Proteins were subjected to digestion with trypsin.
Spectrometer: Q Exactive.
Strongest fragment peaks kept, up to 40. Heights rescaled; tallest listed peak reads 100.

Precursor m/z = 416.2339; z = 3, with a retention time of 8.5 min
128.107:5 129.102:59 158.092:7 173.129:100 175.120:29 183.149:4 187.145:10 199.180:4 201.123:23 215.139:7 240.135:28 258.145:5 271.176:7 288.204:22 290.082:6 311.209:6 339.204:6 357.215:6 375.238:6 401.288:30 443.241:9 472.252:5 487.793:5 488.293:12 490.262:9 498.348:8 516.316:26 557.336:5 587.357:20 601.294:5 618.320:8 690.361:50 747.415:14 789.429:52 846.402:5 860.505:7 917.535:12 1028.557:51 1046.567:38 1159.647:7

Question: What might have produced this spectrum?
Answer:
  SLEKVCADLIR (prob. 0.99)

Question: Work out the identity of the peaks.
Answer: 158.092 y1-17, 173.129 a2, 175.120 y1, 201.123 b2, 240.135 internal EK-18, 258.145 internal EK, 271.176 y2-17, 288.204 y2, 290.082 internal CAD, 339.204 internal EKV-18, 357.215 internal EKV, 401.288 y3, 516.316 y4, 557.336 b5, 587.357 y5, 690.361 y6, 789.429 y7, 846.402 b8, 917.535 y8, 1028.557 y9-18, 1046.567 y9, 1159.647 y10

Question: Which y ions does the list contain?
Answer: y1, y2, y3, y4, y5, y6, y7, y8, y9 and y10.